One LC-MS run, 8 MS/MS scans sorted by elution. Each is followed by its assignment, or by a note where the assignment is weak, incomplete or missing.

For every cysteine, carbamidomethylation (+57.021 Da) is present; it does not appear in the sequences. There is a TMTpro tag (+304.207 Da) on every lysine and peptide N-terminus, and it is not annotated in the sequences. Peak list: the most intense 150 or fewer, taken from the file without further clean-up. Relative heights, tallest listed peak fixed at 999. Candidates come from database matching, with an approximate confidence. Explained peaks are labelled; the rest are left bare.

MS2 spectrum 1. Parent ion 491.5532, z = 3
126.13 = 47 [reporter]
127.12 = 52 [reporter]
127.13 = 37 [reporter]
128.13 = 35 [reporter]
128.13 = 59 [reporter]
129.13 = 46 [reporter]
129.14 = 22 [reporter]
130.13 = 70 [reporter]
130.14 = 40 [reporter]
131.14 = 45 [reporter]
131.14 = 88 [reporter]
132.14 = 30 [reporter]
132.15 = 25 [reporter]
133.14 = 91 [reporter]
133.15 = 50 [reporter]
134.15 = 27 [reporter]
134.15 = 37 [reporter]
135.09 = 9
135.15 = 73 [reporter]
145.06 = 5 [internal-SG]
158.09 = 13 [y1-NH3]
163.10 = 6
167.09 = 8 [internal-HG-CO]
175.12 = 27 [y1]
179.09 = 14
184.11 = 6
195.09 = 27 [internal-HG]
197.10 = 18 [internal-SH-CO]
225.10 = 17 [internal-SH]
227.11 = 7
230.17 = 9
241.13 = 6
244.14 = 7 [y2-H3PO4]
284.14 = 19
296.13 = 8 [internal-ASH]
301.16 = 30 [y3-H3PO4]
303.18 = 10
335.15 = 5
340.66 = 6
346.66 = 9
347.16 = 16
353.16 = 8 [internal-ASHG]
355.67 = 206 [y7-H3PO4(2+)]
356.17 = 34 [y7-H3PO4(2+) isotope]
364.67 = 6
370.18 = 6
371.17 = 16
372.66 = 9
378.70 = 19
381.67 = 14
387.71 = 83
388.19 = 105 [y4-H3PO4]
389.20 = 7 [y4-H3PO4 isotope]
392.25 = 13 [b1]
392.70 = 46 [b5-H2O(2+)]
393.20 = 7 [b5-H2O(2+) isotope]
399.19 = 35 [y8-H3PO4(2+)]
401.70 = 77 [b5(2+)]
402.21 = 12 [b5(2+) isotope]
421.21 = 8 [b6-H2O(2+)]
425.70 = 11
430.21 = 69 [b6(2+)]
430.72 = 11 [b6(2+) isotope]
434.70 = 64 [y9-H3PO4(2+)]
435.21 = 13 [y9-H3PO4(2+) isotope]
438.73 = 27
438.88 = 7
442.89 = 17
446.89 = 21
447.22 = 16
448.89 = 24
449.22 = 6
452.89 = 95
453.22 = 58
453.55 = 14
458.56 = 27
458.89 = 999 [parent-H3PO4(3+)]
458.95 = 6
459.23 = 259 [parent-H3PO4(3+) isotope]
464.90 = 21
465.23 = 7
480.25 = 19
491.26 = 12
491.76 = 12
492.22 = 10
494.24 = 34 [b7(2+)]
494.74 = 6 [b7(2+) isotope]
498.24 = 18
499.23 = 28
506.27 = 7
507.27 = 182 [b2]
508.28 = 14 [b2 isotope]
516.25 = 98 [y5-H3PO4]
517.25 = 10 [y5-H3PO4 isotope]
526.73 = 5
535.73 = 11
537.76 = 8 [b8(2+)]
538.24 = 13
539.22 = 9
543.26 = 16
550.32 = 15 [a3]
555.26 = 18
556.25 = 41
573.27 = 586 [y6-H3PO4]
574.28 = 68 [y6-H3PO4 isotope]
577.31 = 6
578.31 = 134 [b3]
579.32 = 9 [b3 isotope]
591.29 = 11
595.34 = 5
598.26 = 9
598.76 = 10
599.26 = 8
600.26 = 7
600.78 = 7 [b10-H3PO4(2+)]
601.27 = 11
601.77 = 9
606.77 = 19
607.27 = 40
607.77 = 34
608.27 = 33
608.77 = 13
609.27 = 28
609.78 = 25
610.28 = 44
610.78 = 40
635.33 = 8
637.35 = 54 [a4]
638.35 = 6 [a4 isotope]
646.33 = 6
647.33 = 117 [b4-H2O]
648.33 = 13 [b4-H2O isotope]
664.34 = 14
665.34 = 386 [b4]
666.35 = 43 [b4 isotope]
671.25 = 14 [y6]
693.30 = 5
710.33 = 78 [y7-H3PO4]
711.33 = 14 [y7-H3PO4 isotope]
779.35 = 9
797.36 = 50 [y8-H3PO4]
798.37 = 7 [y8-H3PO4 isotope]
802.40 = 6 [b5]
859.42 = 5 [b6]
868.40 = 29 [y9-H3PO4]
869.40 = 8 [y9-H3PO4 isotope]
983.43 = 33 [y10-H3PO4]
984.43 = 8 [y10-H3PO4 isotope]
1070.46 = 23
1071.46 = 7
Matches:
- SDASHGQSGS[Phospho]R - medium, 70%
- SDASHGQS[Phospho]GSR - very low, 30%
The doubt is over which residue is modified.

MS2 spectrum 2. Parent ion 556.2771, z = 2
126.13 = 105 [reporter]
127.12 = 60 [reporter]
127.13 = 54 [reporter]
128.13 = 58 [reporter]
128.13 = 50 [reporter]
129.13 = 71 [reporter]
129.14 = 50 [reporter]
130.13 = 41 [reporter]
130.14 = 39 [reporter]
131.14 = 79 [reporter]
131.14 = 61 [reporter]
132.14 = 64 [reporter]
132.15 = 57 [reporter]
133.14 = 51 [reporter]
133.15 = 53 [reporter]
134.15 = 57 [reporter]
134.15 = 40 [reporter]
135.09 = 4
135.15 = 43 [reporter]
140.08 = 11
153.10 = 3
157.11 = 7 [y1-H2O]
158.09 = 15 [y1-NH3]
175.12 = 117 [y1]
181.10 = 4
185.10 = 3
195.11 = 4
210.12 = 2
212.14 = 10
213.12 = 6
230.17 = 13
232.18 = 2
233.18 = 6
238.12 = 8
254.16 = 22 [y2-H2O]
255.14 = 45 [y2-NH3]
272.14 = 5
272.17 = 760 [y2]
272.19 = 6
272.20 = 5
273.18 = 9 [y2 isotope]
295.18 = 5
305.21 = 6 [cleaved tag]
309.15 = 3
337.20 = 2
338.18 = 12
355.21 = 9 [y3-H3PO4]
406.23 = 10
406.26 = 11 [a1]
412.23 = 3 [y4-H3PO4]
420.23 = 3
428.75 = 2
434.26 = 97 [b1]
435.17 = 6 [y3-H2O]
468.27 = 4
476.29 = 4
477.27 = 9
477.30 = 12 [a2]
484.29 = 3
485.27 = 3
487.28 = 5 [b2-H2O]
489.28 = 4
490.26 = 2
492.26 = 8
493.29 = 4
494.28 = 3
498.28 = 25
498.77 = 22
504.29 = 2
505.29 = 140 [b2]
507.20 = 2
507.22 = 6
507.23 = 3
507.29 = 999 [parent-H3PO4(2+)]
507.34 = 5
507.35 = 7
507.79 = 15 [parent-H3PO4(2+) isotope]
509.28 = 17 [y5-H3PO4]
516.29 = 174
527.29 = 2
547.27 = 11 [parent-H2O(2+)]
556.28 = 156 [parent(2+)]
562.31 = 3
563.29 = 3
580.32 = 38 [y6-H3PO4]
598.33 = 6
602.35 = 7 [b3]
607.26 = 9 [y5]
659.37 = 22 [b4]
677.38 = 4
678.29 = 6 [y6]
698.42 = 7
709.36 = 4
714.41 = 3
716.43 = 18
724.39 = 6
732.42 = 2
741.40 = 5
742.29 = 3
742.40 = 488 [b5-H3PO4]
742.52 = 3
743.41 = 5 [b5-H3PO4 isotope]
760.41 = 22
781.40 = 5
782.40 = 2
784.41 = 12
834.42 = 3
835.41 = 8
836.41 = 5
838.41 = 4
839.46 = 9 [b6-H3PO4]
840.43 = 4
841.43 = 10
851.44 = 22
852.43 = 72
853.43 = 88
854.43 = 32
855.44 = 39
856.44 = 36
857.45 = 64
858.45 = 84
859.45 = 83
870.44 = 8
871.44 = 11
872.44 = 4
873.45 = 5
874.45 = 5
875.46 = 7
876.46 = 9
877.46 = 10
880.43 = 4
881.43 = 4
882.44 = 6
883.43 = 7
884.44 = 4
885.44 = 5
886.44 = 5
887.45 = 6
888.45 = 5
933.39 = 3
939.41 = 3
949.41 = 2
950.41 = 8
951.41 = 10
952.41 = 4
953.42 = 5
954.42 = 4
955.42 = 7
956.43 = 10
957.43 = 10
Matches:
- EAPGT[Phospho]PR - high, 99%

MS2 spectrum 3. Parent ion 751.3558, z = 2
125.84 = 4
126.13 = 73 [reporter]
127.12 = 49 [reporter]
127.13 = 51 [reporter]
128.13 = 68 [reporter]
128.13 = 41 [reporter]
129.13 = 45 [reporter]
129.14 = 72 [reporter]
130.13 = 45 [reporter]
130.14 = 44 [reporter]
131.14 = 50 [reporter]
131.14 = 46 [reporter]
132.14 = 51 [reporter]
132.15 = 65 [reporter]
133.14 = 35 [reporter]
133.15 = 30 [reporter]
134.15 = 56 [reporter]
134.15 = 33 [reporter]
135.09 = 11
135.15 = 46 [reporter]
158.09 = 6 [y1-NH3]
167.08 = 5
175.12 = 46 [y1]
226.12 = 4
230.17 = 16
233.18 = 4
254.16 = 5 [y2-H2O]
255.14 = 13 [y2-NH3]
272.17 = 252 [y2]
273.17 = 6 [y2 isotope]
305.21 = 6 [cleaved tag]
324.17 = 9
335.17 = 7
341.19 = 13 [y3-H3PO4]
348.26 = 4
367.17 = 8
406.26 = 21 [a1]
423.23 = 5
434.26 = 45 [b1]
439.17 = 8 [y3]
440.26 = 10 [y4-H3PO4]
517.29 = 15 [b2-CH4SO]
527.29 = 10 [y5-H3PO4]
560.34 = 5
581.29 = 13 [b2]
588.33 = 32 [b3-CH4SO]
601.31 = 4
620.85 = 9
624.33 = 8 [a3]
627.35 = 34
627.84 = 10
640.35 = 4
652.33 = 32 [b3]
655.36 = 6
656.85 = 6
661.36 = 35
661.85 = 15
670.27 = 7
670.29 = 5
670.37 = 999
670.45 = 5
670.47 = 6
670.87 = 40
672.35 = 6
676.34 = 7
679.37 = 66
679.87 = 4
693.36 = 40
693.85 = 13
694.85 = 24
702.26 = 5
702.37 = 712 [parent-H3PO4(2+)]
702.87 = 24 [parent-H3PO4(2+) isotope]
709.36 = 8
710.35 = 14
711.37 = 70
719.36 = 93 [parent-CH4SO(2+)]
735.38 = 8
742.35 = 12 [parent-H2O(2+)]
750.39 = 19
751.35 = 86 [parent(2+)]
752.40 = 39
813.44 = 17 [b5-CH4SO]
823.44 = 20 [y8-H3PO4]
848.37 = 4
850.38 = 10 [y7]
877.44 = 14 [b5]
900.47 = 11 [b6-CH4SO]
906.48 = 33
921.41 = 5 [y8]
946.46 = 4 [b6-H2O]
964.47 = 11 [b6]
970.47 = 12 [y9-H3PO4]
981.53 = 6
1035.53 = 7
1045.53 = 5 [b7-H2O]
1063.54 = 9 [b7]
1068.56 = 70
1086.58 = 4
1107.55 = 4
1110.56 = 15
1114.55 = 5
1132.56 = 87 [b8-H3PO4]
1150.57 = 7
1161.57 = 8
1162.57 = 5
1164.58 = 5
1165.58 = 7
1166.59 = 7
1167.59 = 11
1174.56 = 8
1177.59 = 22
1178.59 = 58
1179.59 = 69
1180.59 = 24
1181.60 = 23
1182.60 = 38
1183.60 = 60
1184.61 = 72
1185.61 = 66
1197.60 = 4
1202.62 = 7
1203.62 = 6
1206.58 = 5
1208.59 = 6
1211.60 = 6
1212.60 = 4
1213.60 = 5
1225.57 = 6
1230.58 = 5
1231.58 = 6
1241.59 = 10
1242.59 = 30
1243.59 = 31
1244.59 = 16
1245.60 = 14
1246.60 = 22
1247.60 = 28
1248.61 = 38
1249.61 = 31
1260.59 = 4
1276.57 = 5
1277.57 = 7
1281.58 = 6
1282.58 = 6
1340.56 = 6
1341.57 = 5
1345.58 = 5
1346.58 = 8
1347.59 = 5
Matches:
- EM[Oxidation]APQSVS[Phospho]PR - high, 99%

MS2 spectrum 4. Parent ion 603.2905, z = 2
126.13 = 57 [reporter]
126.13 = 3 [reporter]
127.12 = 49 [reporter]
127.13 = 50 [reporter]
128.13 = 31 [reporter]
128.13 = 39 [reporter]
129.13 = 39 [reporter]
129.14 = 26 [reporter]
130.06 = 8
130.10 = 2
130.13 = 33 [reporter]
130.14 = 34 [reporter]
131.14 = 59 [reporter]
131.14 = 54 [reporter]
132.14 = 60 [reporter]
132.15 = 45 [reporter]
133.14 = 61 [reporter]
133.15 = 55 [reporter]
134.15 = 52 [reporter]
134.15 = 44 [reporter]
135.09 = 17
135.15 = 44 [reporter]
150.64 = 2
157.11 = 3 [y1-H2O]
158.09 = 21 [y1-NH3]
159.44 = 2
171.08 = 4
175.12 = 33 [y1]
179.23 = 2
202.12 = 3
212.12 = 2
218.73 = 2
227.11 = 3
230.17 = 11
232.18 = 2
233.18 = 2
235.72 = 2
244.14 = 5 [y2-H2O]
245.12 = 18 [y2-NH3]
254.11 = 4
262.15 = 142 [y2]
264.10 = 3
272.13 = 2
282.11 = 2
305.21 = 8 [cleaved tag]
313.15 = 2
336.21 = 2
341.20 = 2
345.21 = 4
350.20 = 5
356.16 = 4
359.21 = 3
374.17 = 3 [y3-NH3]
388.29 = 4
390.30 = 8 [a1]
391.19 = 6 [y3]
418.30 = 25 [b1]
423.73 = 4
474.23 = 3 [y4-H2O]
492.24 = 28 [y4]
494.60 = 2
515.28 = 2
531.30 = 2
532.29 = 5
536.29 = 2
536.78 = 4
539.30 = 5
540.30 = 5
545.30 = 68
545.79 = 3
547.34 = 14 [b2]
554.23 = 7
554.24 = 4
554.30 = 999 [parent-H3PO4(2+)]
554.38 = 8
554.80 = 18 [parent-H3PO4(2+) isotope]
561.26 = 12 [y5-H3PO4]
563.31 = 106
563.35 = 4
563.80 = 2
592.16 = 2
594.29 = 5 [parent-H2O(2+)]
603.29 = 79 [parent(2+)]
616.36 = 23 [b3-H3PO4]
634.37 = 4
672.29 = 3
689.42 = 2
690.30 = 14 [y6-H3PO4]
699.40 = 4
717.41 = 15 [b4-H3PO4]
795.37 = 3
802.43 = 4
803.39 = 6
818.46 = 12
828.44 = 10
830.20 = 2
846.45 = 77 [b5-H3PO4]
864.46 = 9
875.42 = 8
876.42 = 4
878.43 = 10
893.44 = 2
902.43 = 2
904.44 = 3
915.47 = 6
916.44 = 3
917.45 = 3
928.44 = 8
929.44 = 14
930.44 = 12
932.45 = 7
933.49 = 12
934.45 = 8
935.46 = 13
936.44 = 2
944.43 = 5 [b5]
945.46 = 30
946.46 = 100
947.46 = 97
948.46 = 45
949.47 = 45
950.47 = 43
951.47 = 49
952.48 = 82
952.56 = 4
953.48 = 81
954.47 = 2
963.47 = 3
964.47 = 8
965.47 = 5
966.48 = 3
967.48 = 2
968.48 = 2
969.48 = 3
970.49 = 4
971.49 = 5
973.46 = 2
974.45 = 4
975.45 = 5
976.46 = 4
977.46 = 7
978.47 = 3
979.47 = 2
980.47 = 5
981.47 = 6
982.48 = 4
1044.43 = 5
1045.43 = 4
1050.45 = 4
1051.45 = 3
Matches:
- LES[Phospho]TESR - high, 98%

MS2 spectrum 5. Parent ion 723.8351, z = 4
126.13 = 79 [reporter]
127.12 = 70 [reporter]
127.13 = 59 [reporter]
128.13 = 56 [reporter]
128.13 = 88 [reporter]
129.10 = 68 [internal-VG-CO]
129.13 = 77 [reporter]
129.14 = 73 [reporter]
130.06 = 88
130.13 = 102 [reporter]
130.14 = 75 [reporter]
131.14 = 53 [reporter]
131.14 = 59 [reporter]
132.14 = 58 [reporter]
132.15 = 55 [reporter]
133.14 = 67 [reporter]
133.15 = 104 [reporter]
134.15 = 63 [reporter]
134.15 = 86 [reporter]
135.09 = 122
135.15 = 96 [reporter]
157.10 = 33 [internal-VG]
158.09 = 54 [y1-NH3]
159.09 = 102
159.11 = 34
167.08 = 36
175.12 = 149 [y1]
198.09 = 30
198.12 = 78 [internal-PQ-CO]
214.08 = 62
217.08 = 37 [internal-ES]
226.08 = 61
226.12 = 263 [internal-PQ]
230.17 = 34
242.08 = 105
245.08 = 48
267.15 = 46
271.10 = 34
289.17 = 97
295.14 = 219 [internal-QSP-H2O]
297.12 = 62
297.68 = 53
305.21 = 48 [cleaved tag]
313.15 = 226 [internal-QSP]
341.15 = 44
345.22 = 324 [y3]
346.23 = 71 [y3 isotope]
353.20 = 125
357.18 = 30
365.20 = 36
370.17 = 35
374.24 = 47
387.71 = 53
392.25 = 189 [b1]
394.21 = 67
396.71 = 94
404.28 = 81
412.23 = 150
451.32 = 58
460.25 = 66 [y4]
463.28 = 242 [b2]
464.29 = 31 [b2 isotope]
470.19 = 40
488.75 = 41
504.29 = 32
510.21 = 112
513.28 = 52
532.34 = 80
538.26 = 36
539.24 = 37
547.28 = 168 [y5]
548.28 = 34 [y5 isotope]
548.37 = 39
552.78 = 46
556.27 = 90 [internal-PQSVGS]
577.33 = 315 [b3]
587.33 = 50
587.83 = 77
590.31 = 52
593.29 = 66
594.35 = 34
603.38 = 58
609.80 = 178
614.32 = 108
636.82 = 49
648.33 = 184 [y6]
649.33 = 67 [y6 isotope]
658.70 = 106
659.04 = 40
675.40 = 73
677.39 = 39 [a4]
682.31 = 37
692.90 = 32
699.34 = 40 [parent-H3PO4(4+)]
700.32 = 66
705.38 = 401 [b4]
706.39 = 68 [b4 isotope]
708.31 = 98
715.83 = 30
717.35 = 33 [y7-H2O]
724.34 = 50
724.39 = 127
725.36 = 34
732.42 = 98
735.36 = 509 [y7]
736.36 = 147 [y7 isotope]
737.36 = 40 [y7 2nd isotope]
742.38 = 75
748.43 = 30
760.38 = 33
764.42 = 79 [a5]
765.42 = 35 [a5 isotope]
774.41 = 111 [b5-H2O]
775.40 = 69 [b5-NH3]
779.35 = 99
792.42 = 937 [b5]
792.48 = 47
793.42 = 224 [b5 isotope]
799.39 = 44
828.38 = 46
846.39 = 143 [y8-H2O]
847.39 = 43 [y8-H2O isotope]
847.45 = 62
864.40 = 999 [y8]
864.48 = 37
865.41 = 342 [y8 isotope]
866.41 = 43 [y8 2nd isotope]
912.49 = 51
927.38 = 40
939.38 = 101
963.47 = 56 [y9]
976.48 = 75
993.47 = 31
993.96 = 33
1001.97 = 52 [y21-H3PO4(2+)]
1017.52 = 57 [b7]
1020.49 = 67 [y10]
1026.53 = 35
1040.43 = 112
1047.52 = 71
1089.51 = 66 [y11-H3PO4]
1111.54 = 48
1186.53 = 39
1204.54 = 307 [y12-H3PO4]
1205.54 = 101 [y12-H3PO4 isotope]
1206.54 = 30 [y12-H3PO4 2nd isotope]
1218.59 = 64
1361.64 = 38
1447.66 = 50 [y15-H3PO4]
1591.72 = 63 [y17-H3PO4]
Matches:
- SANQSPQSVGSSGVDS[Phospho]GVESTSDGLR - fairly high, 90%

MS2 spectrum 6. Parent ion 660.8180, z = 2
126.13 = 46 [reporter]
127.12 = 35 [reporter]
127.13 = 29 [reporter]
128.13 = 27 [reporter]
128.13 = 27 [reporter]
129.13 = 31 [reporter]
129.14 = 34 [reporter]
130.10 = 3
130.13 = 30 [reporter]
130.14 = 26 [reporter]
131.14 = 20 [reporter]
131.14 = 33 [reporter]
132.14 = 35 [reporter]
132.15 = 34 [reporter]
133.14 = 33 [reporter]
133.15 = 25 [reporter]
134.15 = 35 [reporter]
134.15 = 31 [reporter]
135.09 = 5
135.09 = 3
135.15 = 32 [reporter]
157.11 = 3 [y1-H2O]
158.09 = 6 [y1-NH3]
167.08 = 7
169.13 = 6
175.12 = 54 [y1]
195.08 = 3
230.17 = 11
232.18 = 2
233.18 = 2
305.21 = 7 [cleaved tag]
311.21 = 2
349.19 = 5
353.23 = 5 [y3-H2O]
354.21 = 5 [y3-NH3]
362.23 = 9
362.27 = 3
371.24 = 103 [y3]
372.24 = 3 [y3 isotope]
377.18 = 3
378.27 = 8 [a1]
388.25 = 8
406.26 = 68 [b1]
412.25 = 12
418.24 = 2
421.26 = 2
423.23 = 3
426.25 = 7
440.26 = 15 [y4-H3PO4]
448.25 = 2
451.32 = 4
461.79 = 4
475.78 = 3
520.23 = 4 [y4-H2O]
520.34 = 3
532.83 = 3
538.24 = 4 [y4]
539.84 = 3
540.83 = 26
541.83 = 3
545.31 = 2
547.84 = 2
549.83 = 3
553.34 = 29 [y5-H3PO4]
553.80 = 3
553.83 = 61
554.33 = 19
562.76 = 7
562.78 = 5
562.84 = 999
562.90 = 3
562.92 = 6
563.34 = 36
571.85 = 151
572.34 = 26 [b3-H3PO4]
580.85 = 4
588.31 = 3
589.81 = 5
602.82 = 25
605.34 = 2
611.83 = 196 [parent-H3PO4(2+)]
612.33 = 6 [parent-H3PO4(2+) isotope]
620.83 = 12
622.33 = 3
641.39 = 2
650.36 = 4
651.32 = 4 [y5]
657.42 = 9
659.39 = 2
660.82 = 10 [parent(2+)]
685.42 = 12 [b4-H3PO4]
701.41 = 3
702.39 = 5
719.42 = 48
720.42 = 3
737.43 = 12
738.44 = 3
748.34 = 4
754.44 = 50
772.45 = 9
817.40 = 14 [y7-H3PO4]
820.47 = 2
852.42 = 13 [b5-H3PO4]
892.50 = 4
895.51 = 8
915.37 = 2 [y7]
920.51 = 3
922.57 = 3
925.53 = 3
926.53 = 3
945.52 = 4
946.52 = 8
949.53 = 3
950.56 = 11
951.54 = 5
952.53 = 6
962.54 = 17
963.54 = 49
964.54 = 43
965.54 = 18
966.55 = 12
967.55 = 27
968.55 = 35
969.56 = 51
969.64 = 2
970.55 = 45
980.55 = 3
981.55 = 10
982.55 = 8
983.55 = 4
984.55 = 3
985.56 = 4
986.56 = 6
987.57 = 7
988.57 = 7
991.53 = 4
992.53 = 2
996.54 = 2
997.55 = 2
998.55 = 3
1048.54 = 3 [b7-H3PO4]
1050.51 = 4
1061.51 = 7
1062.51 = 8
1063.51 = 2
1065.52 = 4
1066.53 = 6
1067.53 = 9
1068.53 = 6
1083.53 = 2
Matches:
- TPS[Phospho]IS[Phospho]PVR - medium, 70%
- T[Phospho]PSIS[Phospho]PVR - very low, 30%
The doubt is over which residue is modified.

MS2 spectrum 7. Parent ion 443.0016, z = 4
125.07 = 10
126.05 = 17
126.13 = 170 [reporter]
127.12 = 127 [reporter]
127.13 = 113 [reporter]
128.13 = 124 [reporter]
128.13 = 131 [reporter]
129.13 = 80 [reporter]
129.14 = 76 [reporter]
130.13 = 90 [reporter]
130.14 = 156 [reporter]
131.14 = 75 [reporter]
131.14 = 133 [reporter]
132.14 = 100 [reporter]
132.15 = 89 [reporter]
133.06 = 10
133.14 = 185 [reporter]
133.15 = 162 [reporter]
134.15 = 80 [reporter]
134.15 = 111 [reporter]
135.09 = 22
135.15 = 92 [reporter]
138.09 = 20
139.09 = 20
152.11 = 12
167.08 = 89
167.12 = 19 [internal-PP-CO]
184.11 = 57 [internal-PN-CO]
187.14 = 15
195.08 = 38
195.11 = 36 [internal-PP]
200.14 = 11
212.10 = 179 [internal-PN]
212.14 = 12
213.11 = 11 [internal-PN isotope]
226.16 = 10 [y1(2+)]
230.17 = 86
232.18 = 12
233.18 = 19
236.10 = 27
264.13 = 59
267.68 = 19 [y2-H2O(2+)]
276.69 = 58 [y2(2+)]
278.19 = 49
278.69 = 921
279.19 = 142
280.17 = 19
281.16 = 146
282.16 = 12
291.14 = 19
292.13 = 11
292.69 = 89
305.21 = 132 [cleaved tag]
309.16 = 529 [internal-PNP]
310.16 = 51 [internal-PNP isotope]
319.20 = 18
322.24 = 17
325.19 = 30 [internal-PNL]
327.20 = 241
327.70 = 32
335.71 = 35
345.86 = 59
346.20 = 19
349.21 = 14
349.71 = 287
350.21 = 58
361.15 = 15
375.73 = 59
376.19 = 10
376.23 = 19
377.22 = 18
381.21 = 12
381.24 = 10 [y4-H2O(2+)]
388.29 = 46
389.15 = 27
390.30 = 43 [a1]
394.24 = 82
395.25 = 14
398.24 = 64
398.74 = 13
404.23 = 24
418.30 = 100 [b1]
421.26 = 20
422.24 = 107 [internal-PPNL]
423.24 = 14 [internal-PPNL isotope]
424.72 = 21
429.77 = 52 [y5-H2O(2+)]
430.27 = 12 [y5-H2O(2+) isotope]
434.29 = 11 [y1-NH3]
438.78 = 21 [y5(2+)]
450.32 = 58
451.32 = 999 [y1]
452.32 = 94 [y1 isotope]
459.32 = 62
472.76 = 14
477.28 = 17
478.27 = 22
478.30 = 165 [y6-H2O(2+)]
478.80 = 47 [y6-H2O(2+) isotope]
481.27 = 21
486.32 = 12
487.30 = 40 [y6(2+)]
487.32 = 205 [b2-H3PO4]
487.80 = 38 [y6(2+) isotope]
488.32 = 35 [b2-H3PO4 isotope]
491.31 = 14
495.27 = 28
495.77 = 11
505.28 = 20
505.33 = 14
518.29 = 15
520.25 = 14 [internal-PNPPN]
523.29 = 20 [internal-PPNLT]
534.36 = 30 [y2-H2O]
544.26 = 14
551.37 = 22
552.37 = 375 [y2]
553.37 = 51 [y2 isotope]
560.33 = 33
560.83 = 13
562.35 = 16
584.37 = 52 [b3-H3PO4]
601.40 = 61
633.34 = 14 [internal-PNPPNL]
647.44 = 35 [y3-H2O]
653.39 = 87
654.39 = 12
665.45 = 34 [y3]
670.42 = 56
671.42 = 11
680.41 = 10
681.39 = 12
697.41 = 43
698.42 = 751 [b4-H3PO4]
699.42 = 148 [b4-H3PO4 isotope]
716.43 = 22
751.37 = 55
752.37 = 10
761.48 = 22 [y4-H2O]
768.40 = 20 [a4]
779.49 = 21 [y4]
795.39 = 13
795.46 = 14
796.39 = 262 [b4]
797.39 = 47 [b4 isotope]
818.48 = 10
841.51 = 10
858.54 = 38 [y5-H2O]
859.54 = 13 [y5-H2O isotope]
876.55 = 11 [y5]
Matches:
- LS[Phospho]PNPPNLTK - high, 99%

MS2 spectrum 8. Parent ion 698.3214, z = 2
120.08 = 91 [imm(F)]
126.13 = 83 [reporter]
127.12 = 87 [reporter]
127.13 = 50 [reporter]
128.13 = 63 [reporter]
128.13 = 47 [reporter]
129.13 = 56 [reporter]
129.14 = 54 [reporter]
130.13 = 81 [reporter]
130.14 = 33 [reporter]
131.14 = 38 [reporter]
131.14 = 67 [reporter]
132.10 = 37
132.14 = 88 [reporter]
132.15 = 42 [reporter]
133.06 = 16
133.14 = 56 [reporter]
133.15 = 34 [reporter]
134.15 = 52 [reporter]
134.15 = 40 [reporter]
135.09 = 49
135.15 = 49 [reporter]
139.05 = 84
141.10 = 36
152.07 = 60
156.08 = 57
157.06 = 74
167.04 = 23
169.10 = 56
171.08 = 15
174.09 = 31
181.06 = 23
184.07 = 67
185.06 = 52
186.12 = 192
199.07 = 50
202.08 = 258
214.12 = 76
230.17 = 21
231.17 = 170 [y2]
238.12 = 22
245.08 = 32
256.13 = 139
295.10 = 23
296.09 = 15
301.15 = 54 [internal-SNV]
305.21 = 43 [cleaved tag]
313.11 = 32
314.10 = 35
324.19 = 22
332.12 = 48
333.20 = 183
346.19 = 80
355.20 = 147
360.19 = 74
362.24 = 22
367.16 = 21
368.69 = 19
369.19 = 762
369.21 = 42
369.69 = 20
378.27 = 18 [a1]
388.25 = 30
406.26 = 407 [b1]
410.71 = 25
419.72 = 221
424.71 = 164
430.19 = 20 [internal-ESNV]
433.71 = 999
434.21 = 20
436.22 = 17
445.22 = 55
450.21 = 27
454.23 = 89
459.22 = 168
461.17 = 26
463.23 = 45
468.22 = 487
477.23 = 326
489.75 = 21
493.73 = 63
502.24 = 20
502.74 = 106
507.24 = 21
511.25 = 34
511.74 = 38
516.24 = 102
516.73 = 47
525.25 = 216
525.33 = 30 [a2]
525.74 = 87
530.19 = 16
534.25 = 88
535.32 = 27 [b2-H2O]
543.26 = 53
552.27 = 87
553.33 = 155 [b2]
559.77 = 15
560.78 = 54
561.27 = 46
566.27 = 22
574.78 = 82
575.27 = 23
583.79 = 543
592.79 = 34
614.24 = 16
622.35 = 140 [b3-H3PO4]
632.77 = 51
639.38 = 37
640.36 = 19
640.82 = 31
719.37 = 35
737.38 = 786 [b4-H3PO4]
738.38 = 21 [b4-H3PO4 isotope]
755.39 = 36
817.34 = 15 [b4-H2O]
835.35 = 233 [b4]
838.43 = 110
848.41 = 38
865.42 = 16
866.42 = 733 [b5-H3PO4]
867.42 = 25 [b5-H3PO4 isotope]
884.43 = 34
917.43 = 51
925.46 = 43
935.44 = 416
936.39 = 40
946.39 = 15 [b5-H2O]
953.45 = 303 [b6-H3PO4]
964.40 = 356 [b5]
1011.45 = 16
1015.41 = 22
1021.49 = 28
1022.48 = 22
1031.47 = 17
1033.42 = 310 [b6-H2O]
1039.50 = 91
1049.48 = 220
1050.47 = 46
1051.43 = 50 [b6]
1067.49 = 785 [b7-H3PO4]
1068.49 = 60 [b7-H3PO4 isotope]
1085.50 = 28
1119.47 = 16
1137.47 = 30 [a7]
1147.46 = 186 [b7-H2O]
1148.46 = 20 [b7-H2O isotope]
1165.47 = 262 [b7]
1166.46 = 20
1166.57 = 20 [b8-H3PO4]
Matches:
- TFS[Phospho]DESNVL - high, 99%

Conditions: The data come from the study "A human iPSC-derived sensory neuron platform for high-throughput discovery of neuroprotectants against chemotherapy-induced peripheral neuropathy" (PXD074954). Source species: Homo sapiens. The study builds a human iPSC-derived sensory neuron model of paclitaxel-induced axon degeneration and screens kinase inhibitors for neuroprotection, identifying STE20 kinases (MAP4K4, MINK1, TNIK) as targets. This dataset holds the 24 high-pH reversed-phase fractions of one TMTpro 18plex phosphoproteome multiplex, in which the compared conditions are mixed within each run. Sample details: run type: fraction series; extract: Fe-NTA phosphopeptide enrichment; fraction: 7. Proteolysis: trypsin. The fragmentation method was HCD, and the measurements were made on Orbitrap Ascend.